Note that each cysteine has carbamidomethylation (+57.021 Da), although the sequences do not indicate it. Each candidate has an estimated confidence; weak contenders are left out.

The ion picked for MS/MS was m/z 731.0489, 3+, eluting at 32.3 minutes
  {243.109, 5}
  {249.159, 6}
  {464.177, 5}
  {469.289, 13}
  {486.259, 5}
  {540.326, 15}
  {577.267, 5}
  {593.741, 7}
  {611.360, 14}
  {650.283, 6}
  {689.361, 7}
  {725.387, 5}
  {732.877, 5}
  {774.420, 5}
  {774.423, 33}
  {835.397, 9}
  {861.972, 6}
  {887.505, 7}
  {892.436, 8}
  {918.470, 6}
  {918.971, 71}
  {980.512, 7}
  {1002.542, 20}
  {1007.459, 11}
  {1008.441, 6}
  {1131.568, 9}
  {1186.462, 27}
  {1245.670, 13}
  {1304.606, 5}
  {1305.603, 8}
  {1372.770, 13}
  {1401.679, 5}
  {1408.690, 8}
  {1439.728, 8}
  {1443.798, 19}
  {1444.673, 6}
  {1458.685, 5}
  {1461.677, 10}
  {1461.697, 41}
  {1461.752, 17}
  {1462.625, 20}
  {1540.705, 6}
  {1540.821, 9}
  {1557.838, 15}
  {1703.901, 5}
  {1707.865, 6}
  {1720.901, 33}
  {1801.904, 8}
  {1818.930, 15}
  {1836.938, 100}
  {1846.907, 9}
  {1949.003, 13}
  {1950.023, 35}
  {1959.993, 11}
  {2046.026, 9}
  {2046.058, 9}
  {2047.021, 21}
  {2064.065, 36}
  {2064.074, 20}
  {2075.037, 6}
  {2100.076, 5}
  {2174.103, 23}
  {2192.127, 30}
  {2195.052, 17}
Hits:
#1 GANIDYNAKLEDIYAAHGKK	99%
PTMs: none
Molecular formula: C97H151N27O31
Precursor mass error: +8.2 ppm
Backbone bonds with an ion: 13 of 19
Order taken from the database: G1-N3, K9-L10, H17-K20
Annotated peaks:
y15 1720.901
y7 774.423
y18-NH3 13C 2047.021
y9 1002.542
y13 1443.798
y14 1557.838
y5 540.326
y16-NH3 1818.930
y6 611.360
y4 469.289
y12 1372.770
y17 1949.003
y18-NH3 2046.026
y14-NH3 1540.821
y10 1131.568
b12 13C 1305.603
y8 887.505
y16^2 918.470
b3 243.109
b12 1304.606
internal KLED 486.259
y15-NH3 1703.901
internal DYNA 464.177

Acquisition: Species sampled: Chryseobacterium nematophagum. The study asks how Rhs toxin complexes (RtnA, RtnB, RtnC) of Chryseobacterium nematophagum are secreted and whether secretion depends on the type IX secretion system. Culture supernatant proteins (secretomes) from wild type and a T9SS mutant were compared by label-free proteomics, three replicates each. Conditions of this sample: material: culture supernatant (secreted proteins); time: overnight culture; extract: TCA precipitation. The protease here was trypsin. Spectra from timsTOF HT.